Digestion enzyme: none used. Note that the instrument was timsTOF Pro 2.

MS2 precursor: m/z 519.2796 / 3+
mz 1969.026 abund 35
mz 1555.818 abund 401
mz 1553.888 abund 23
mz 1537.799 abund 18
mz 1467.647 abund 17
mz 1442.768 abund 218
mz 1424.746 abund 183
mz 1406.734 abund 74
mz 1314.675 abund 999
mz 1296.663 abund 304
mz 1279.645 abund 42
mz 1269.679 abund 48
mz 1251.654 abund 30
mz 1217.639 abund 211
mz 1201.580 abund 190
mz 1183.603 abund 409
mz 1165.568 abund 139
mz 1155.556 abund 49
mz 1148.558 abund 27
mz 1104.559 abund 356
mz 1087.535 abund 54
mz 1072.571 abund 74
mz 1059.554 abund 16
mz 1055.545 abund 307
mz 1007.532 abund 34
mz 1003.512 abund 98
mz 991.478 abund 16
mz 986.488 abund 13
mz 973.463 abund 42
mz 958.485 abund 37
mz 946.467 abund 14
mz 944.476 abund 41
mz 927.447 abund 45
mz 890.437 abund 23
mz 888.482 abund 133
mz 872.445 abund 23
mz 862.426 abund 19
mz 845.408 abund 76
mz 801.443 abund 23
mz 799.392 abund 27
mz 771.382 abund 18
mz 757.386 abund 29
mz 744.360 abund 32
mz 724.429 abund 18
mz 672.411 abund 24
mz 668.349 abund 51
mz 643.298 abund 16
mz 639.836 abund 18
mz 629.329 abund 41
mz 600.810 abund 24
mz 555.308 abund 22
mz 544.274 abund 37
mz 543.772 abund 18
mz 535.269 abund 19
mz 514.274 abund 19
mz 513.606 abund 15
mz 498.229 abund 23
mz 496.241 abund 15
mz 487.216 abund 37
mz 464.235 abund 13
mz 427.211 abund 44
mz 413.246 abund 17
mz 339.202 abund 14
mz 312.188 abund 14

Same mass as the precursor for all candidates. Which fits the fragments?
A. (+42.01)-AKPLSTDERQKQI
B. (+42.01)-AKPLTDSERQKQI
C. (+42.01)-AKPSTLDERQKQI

The answer is B. Series b and y, matched ions: 9 for A, 12 for B and 8 for C.

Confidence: 99%
Peak assignments:
- y5, 672.411
- y6, 801.443
- y7, 888.482
- y8, 1003.512
- y9, 1104.559
- y10, 1217.639
- y11, 1314.675
- y12, 1442.768
- b3, 339.202
- b6, 668.349
- b11, 1296.663
- b12, 1424.746
- y8-NH3, 986.488
- y9-NH3, 1087.535
- y9-H2O++, 543.772
- y9-NH3++, 544.274
- y10-NH3++, 600.810
- b11-NH3, 1279.645
- b11-H2O++, 639.836
- b12-H2O, 1406.734
- precursor-NH3+++, 513.606
- precursor, 1555.818
- int. PLT, 312.188
- int. PLTD, 427.211